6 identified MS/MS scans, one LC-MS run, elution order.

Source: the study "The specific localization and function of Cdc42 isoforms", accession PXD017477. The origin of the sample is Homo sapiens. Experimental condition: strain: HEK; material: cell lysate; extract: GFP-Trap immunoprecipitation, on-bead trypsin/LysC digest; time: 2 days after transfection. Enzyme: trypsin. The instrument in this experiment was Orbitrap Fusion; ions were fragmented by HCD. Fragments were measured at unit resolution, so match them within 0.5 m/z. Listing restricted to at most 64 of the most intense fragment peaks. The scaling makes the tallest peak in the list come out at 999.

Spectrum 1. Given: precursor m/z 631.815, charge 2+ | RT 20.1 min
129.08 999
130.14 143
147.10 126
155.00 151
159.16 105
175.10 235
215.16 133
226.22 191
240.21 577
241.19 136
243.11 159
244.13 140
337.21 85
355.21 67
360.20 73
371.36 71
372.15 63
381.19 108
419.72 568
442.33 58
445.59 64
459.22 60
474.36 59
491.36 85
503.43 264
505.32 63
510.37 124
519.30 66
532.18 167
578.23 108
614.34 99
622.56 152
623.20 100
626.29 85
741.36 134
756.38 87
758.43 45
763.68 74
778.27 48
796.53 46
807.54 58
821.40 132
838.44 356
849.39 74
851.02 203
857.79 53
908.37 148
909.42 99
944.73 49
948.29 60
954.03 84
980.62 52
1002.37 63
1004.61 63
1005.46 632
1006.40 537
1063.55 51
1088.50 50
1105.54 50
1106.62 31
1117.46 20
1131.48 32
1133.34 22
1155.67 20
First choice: EKPSGWSQICK (probable, 90%)
From protein: Integrator complex subunit 2 (INTS2, Q9H0H0); Organism: Homo sapiens
Ions assigned:
129.08 999 y1-H2O
130.14 143 unknown
147.10 126 y1
155.00 151 unknown
159.16 105 imm W
175.10 235 unknown
215.16 133 unknown
226.22 191 unknown
240.21 577 b2-H2O
241.19 136 unknown
243.11 159 unknown
244.13 140 unknown
337.21 85 b3-H2O
355.21 67 b3
360.20 73 unknown
371.36 71 unknown
372.15 63 unknown
381.19 108 unknown
419.72 568 unknown
442.33 58 b4
445.59 64 unknown
459.22 60 unknown
474.36 59 unknown
491.36 85 y4
503.43 264 y9²⁺
505.32 63 unknown
510.37 124 unknown
519.30 66 unknown
532.18 167 unknown
578.23 108 y5
614.34 99 unknown
622.56 152 unknown
623.20 100 unknown
626.29 85 unknown
741.36 134 unknown
756.38 87 unknown
758.43 45 unknown
763.68 74 unknown
778.27 48 unknown
796.53 46 unknown
807.54 58 unknown
821.40 132 y7
838.44 356 unknown
849.39 74 unknown
851.02 203 unknown
857.79 53 unknown
908.37 148 y8
909.42 99 y8+i
944.73 49 unknown
948.29 60 unknown
954.03 84 unknown
980.62 52 unknown
1002.37 63 unknown
1004.61 63 unknown
1005.46 632 y9
1006.40 537 unknown
1063.55 51 unknown
1088.50 50 a10
1105.54 50 unknown
1106.62 31 unknown
1117.46 20 unknown
1131.48 32 unknown
1133.34 22 unknown
1155.67 20 unknown

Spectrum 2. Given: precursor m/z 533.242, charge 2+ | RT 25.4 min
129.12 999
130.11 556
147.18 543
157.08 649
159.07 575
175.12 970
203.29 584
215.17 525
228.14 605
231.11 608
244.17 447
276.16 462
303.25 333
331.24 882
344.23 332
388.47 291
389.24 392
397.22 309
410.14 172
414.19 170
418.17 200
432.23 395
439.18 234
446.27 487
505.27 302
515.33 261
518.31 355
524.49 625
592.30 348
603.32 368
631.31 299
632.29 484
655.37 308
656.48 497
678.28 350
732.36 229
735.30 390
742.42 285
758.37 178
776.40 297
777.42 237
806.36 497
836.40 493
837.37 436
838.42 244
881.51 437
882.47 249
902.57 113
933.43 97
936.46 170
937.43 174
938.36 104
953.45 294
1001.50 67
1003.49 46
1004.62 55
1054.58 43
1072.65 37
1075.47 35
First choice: QTTCWDGVR (probable, 90%)
From protein: Thymocyte nuclear protein 1 (THYN1, Q9P016); Organism: Homo sapiens
Ions assigned:
129.12 999 unknown
130.11 556 unknown
147.18 543 unknown
157.08 649 unknown
159.07 575 imm W
175.12 970 y1
203.29 584 unknown
215.17 525 unknown
228.14 605 unknown
231.11 608 unknown
244.17 447 unknown
276.16 462 unknown
303.25 333 a3
331.24 882 y3
344.23 332 unknown
388.47 291 unknown
389.24 392 unknown
397.22 309 unknown
410.14 172 unknown
414.19 170 unknown
418.17 200 unknown
432.23 395 unknown
439.18 234 unknown
446.27 487 y4
505.27 302 unknown
515.33 261 unknown
518.31 355 unknown
524.49 625 precursor-H2O²⁺
592.30 348 unknown
603.32 368 unknown
631.31 299 unknown
632.29 484 y5
655.37 308 unknown
656.48 497 unknown
678.28 350 unknown
732.36 229 unknown
735.30 390 y6
742.42 285 unknown
758.37 178 unknown
776.40 297 unknown
777.42 237 unknown
806.36 497 unknown
836.40 493 y7
837.37 436 unknown
838.42 244 unknown
881.51 437 unknown
882.47 249 unknown
902.57 113 unknown
933.43 97 unknown
936.46 170 unknown
937.43 174 y8
938.36 104 y8+i
953.45 294 unknown
1001.50 67 unknown
1003.49 46 unknown
1004.62 55 unknown
1054.58 43 unknown
1072.65 37 unknown
1075.47 35 unknown

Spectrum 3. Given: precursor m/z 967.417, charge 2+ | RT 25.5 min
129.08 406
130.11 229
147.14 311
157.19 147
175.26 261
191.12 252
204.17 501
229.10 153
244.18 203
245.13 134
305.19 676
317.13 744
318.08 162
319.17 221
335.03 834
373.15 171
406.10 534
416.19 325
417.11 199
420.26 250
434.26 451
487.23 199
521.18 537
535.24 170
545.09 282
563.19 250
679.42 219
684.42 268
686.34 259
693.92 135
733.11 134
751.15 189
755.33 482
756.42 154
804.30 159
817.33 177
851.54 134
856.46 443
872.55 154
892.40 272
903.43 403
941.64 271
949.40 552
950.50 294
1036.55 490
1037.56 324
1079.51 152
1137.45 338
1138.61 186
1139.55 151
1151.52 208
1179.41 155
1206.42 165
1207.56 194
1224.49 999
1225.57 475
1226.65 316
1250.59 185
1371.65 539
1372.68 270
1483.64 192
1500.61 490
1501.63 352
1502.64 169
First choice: SCSGVEFSTSGHAYTDTGK (probable, 90%)
From protein: Non-selective voltage-gated ion channel VDAC3 (VDAC3, Q9Y277); Organism: Homo sapiens
Ions assigned:
129.08 406 y1-H2O
130.11 229 unknown
147.14 311 y1
157.19 147 unknown
175.26 261 unknown
191.12 252 b2
204.17 501 y2
229.10 153 unknown
244.18 203 unknown
245.13 134 unknown
305.19 676 y3
317.13 744 b4-H2O
318.08 162 unknown
319.17 221 unknown
335.03 834 b4
373.15 171 unknown
406.10 534 a5
416.19 325 b5-H2O
417.11 199 unknown
420.26 250 y4
434.26 451 b5
487.23 199 unknown
521.18 537 y5
535.24 170 a6
545.09 282 b6-H2O
563.19 250 b6
679.42 219 unknown
684.42 268 y6
686.34 259 y13²⁺
693.92 135 unknown
733.11 134 unknown
751.15 189 y14²⁺
755.33 482 y7
756.42 154 y7+i
804.30 159 unknown
817.33 177 unknown
851.54 134 unknown
856.46 443 unknown
872.55 154 y17²⁺
892.40 272 y8
903.43 403 unknown
941.64 271 unknown
949.40 552 y9
950.50 294 y9+i
1036.55 490 y10
1037.56 324 y10+i
1079.51 152 unknown
1137.45 338 y11
1138.61 186 y11+i
1139.55 151 unknown
1151.52 208 unknown
1179.41 155 b12
1206.42 165 y12-H2O
1207.56 194 y12-NH3
1224.49 999 y12
1225.57 475 y12+i
1226.65 316 unknown
1250.59 185 b13
1371.65 539 y13
1372.68 270 y13+i
1483.64 192 y14-NH3
1500.61 490 y14
1501.63 352 y14+i
1502.64 169 unknown

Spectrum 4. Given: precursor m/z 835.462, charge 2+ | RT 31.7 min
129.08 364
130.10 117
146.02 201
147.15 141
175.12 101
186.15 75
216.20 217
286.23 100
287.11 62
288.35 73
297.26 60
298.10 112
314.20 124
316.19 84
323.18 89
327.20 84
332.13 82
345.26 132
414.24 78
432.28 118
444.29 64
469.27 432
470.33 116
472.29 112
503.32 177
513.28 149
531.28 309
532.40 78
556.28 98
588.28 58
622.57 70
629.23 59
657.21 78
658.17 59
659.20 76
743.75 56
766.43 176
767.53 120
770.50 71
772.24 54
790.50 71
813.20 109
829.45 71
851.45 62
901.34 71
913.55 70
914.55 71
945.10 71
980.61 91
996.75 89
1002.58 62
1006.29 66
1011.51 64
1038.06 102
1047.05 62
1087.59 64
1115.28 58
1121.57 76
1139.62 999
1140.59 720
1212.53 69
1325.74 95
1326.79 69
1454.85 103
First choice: SKESVPEFPLSPPKK (confident, 99%)
Formula: C77H124N18O23; From protein: Stathmin (STMN1, P16949); Organism: Homo sapiens
Ions assigned:
129.08 364 y1-H2O
130.10 117 unknown
146.02 201 unknown
147.15 141 unknown
175.12 101 unknown
186.15 75 unknown
216.20 217 b2
286.23 100 unknown
287.11 62 unknown
288.35 73 unknown
297.26 60 unknown
298.10 112 unknown
314.20 124 unknown
316.19 84 unknown
323.18 89 unknown
327.20 84 b3-H2O
332.13 82 unknown
345.26 132 b3
414.24 78 b4-H2O
432.28 118 b4
444.29 64 unknown
469.27 432 y4
470.33 116 y4+i
472.29 112 unknown
503.32 177 a5
513.28 149 b5-H2O
531.28 309 b5
532.40 78 b5+i
556.28 98 y5
588.28 58 unknown
622.57 70 unknown
629.23 59 unknown
657.21 78 unknown
658.17 59 unknown
659.20 76 unknown
743.75 56 unknown
766.43 176 y7
767.53 120 unknown
770.50 71 unknown
772.24 54 unknown
790.50 71 unknown
813.20 109 unknown
829.45 71 unknown
851.45 62 unknown
901.34 71 unknown
913.55 70 y8
914.55 71 unknown
945.10 71 unknown
980.61 91 unknown
996.75 89 unknown
1002.58 62 unknown
1006.29 66 unknown
1011.51 64 unknown
1038.06 102 unknown
1047.05 62 unknown
1087.59 64 unknown
1115.28 58 unknown
1121.57 76 y10-H2O
1139.62 999 y10
1140.59 720 y10+i
1212.53 69 unknown
1325.74 95 y12
1326.79 69 y12+i
1454.85 103 y13

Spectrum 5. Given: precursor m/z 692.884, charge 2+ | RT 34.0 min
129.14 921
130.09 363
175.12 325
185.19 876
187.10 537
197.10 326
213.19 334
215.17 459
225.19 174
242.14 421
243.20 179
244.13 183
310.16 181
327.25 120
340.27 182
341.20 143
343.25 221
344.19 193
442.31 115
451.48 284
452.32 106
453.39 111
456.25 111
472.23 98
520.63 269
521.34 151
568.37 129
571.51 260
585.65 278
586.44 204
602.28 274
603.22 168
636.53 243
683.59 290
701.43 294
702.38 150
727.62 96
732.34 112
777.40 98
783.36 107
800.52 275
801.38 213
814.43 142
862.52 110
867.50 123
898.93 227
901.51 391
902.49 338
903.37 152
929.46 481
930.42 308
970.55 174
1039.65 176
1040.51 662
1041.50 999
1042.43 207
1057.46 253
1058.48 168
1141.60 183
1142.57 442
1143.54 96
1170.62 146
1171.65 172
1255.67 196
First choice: ITLQEVVSHCKK (probable, 90%)
From protein: Ras GTPase-activating-like protein IQGAP3 (IQGAP3, Q86VI3); Organism: Homo sapiens
Ions assigned:
129.14 921 y1-H2O
130.09 363 unknown
175.12 325 unknown
185.19 876 unknown
187.10 537 a2
197.10 326 b2-H2O
213.19 334 unknown
215.17 459 b2
225.19 174 unknown
242.14 421 unknown
243.20 179 unknown
244.13 183 unknown
310.16 181 b3-H2O
327.25 120 unknown
340.27 182 unknown
341.20 143 unknown
343.25 221 unknown
344.19 193 unknown
442.31 115 unknown
451.48 284 unknown
452.32 106 unknown
453.39 111 unknown
456.25 111 b4
472.23 98 unknown
520.63 269 unknown
521.34 151 unknown
568.37 129 b5-NH3
571.51 260 unknown
585.65 278 unknown
586.44 204 unknown
602.28 274 y5
603.22 168 unknown
636.53 243 y11²⁺
683.59 290 unknown
701.43 294 y6
702.38 150 y6+i
727.62 96 unknown
732.34 112 unknown
777.40 98 unknown
783.36 107 b7 or y7-NH3
800.52 275 y7
801.38 213 unknown
814.43 142 unknown
862.52 110 unknown
867.50 123 unknown
898.93 227 unknown
901.51 391 unknown
902.49 338 unknown
903.37 152 unknown
929.46 481 y8
930.42 308 y8+i
970.55 174 unknown
1039.65 176 y9-H2O
1040.51 662 unknown
1041.50 999 unknown
1042.43 207 unknown
1057.46 253 y9
1058.48 168 y9+i
1141.60 183 unknown
1142.57 442 unknown
1143.54 96 unknown
1170.62 146 y10
1171.65 172 unknown
1255.67 196 unknown

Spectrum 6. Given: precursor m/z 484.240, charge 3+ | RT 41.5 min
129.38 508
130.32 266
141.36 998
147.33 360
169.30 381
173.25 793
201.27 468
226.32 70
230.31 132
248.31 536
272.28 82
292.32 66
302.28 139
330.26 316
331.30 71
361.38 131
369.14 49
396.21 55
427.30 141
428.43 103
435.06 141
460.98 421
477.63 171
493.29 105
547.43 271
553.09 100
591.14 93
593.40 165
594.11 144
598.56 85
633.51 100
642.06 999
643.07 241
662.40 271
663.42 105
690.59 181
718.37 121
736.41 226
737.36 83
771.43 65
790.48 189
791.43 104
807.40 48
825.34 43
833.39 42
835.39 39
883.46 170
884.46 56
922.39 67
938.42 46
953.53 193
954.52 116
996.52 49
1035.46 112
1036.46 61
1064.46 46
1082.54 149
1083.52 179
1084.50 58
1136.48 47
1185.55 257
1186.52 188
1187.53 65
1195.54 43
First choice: APPCEYKDWLTK (probable, 90%)
From protein: DNA-dependent protein kinase catalytic subunit (PRKDC, P78527); Organism: Homo sapiens
Ions assigned:
129.38 508 unknown
130.32 266 unknown
141.36 998 a2
147.33 360 y1
169.30 381 b2
173.25 793 unknown
201.27 468 unknown
226.32 70 unknown
230.31 132 unknown
248.31 536 y2
272.28 82 unknown
292.32 66 unknown
302.28 139 unknown
330.26 316 unknown
331.30 71 unknown
361.38 131 y3
369.14 49 b4
396.21 55 unknown
427.30 141 unknown
428.43 103 unknown
435.06 141 unknown
460.98 421 y11³⁺
477.63 171 y7²⁺
493.29 105 unknown
547.43 271 y4
553.09 100 unknown
591.14 93 unknown
593.40 165 y9²⁺ or b10-H2O²⁺
594.11 144 unknown
598.56 85 unknown
633.51 100 unknown
642.06 999 y10²⁺
643.07 241 unknown
662.40 271 y5
663.42 105 y5+i
690.59 181 y11²⁺
718.37 121 unknown
736.41 226 unknown
737.36 83 unknown
771.43 65 b7-H2O
790.48 189 y6
791.43 104 y6+i
807.40 48 unknown
825.34 43 unknown
833.39 42 unknown
835.39 39 unknown
883.46 170 unknown
884.46 56 unknown
922.39 67 unknown
938.42 46 unknown
953.53 193 y7
954.52 116 y7+i
996.52 49 unknown
1035.46 112 unknown
1036.46 61 unknown
1064.46 46 unknown
1082.54 149 y8
1083.52 179 unknown
1084.50 58 unknown
1136.48 47 unknown
1185.55 257 y9
1186.52 188 y9+i
1187.53 65 unknown
1195.54 43 unknown